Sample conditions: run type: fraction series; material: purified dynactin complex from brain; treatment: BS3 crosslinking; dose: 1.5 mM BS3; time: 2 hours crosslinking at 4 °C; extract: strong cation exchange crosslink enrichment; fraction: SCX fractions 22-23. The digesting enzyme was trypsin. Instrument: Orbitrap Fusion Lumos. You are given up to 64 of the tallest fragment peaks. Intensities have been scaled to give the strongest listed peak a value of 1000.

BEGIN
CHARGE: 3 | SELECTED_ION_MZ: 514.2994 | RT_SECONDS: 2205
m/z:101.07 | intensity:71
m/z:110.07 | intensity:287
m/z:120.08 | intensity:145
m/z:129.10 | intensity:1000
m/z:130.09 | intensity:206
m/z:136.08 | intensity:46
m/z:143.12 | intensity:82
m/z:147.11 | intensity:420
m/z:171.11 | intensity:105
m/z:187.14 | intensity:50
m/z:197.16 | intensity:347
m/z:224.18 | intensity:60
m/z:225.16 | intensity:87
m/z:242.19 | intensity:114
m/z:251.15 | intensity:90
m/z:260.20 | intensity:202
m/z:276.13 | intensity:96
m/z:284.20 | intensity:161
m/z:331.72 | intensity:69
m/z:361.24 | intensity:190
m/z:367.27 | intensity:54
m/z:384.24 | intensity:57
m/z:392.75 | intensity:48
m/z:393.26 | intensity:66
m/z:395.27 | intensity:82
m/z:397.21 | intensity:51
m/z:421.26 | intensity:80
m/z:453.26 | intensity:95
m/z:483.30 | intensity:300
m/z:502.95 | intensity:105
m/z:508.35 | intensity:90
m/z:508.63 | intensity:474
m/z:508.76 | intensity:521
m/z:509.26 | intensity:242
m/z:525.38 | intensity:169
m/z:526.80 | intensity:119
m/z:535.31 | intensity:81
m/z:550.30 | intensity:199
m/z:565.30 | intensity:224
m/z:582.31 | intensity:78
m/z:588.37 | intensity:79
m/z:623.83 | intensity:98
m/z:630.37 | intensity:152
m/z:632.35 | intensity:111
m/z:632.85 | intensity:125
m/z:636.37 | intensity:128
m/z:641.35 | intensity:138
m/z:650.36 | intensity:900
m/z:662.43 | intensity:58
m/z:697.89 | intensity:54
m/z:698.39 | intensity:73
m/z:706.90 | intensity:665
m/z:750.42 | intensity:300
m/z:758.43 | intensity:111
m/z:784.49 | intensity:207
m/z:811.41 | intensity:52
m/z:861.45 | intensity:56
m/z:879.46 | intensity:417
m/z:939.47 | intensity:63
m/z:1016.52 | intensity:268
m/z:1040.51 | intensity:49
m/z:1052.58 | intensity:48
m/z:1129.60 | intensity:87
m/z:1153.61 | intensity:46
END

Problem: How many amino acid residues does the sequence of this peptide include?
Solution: 13 residues in total.

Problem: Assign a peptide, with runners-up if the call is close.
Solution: KIGILHENFQTLK, 99%

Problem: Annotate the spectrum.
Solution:
immonium Q	101.07
immonium H	110.07
immonium F	120.08
y1-H2O	129.10
y1-NH3	130.09
internal-IG-CO	143.12
y1	147.11
internal-IG	171.11
b2-H2O	224.18
b2-NH3	225.16
b2	242.19
internal-LH	251.15
y2	260.20
internal-FQ	276.13
internal-IGI	284.20
b6^2	331.72
y3	361.24
b4-NH3	395.27
internal-GILH	421.26
b8^2	453.26
b5-NH3	508.35
parent-NH3^3	508.63
y8^2	508.76
b5	525.38
b9^2	526.80
y9^2	565.30
b10-NH3^2	582.31
b11-H2O^2	632.35
b11-H2O^2+i	632.85
y5	636.37
b11^2	641.35
y11^2	650.36
b6	662.43
b12^2	697.89
y12-NH3^2	698.39
y12^2	706.90
y6	750.42
y7-H2O	861.45
y7	879.46
y8	1016.52
b9	1052.58
y9	1129.60